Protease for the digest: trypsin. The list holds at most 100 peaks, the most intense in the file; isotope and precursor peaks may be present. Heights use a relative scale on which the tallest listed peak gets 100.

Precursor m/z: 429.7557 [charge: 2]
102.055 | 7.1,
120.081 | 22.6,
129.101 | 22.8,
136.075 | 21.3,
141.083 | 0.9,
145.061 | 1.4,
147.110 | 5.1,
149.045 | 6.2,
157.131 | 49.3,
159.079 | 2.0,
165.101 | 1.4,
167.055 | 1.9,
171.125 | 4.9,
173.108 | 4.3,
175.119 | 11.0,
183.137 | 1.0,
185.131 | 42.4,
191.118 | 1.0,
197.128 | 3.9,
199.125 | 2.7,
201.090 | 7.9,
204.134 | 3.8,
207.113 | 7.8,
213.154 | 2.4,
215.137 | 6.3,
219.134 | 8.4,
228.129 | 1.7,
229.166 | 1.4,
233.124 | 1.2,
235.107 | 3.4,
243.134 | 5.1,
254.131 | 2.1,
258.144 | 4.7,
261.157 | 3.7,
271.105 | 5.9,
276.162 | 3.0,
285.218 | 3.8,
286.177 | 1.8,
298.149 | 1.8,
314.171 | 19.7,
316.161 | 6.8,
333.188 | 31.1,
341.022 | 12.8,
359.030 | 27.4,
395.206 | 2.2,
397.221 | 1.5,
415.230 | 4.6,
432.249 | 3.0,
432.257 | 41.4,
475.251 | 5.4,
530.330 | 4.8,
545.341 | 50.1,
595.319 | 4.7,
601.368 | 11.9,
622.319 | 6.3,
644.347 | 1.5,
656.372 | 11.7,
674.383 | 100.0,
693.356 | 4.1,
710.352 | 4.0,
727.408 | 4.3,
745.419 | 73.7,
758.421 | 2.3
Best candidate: LAELVGTR
ID confidence: 0.99
Modified residues: none
Chemical formula: C37H67N11O12
Monoisotopic mass: 857.4971 Da
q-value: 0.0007
Precursor neutral mass: 857.497 Da
Interpreted peaks: 175.12 y1, 333.19 y3, 432.26 y4, 545.34 y5, 674.38 y6, 745.42 y7, 185.13 b2, 314.17 b3, 316.16 y3-17, 415.23 y4-17, 656.37 y6-18, 727.41 y7-18, 157.13 a2, 286.18 a3, 215.14 EL-28 internal, 243.13 EL internal, 258.14 VGT internal, 102.06 imm E